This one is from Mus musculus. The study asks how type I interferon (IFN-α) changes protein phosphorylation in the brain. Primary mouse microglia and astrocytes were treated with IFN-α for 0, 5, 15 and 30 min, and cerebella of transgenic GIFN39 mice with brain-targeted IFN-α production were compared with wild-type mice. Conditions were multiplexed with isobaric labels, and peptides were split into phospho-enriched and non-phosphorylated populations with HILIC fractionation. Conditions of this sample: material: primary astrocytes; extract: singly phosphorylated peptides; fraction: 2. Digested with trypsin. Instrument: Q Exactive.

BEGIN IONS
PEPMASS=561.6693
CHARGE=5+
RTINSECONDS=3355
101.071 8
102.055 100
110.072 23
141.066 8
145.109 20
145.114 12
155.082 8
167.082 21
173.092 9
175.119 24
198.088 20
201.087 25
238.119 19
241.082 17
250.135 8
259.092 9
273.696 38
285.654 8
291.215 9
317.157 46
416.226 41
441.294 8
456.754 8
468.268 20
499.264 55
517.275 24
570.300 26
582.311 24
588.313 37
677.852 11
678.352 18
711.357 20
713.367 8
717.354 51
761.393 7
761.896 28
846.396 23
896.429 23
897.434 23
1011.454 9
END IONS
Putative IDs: {"[iTRAQ4plex]-GDVTAEEAAGAS[Phospho]PAK[iTRAQ4plex]ANGQENGHVR": "99%"}
Modified residues: an iTRAQ 4-plex tag on the N-terminus, phosphorylation on S12 and an iTRAQ 4-plex tag on K15; Chemical formula: C106[13C]6H183N36[15N]2O44P; Intensity explained: 74%; Observed mass: 2803.310 Da
Labelled peaks: {"y1+": 175.119, "y4+": 468.268, "y5+": 582.311, "y6+": 711.357, "y8+": 896.429, "b2+": 317.157, "b3+": 416.226, "b4+": 517.275, "b5+": 588.313, "b6+": 717.354, "b7+": 846.396, "b4-H2O+": 499.264, "b5-H2O+": 570.300, "int(TA-H2O)": 155.082, "int(TA)": 173.092, "int(AE)": 201.087, "int(EE-H2O)": 241.082, "int(EE)": 259.092, "int(PAK[iTRAQ4plex])": 441.294, "Q immonium": 101.071, "E immonium": 102.055, "H immonium": 110.072, "intact tag": 145.109, "y8+ 13C": 897.434}